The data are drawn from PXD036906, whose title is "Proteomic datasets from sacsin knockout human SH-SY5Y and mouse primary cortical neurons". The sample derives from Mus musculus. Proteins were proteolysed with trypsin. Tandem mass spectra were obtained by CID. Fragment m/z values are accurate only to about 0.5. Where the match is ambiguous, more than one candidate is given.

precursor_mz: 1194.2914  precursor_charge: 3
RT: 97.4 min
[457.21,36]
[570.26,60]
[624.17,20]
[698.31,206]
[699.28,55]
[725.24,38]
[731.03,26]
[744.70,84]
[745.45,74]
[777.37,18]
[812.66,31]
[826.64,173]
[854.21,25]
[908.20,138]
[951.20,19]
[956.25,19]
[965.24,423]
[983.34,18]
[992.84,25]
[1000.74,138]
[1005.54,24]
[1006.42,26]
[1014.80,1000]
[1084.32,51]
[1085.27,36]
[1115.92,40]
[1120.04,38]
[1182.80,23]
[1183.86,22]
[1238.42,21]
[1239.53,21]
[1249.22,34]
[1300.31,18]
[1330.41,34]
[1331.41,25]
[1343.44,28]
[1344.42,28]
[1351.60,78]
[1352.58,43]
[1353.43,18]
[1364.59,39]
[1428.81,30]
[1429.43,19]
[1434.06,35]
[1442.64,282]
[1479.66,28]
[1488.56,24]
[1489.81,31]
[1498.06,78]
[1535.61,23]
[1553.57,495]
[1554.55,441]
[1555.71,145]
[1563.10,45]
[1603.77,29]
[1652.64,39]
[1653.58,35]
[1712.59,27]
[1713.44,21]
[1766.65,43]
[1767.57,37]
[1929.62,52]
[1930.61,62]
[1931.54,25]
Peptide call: (+229.16)-NIIQPPSC(+57.02)VLHYYNVPLC(+57.02)VTEETFTK(+229.16)
Certainty: secure
Close rivals: nothing close
Modified residues: a TMT 6/10/11-plex tag on the N-terminus, carbamidomethylation on C8, carbamidomethylation on C18 and a TMT 6/10/11-plex tag on K26
Error: +0.3 ppm
Explained intensity: 78%
Protein: Heterogeneous nuclear ribonucleoprotein L-like (Hnrnpll, Q921F4)
Species: Mus musculus
Precursor neutral mass: 3579.852 Da
Fragment assignments: 457.21 b2, 570.26 b3, 624.17 y3, 698.31 b4, 699.28 b4 isotope, 725.24 y4, 744.70 b11^2+, 826.64 y12^2+ or b12^2+, 854.21 y5, 908.20 b13^2+, 965.24 y14^2+ or b14^2+, 983.34 y6, 1014.80 b15^2+, 1084.32 y7, 1085.27 y7 isotope, 1238.42 b9, 1249.22 b19^2+, 1343.44 y9, 1344.42 y9 isotope, 1351.60 b10, 1352.58 b10 isotope, 1428.81 b22^2+, 1442.64 y22^2+, 1488.56 b11, 1535.61 y11-H2O, 1553.57 y11, 1554.55 y11 isotope, 1652.64 y12, 1653.58 y12 isotope, 1766.65 y13, 1767.57 y13 isotope, 1929.62 y14, 1930.61 y14 isotope